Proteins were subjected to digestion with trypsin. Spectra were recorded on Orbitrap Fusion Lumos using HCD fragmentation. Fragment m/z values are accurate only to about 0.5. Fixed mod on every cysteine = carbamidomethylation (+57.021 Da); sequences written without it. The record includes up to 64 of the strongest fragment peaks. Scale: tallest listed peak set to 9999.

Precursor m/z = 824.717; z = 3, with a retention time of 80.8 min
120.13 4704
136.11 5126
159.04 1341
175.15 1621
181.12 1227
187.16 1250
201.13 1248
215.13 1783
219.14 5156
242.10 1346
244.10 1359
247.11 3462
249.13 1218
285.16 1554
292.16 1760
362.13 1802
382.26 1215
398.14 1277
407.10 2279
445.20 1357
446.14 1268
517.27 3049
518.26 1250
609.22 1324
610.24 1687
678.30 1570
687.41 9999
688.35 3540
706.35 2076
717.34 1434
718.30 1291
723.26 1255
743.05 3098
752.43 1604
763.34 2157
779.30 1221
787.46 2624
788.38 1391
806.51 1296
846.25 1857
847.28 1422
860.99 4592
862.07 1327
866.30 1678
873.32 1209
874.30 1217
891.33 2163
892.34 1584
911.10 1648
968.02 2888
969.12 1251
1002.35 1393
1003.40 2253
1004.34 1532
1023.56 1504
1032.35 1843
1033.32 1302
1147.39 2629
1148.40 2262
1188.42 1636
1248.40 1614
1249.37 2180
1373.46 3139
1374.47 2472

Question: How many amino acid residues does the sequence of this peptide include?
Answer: It contains 21 residues.

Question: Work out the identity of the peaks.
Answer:
- y1+ +R, 175.15
- y2++ +W, 181.12
- y4+ +GV, 517.27
- y6+ +FD, 779.30
- y7+ +S, 866.30
- y8+ +H, 1003.40
- y10+ +GS, 1147.39
- y12+ +PE, 1373.46
- y12++, 687.41
- y14++ +AE, 787.46
- y15++ +F, 860.99
- y17++ +DV, 968.02
- y18++ +Q, 1032.35
- b2+ +VF, 247.11
- y12-H2O++, 678.30
- a2+, 219.14
- y19+++ or y13-H2O++, 743.05
- imm F, 120.13
- imm Y, 136.11
- imm W, 159.04
- y4+ 13C, 518.26
- y8+ 13C, 1004.34
- y10+ 13C, 1148.40
- y12+ 13C, 1374.47

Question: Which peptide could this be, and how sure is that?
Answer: VFYQDVFAEPEGSHSFDGVWR, 0.99

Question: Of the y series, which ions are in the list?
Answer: y1, y2, y4, y6, y7, y8, y10, y12, y14, y15, y17 and y18.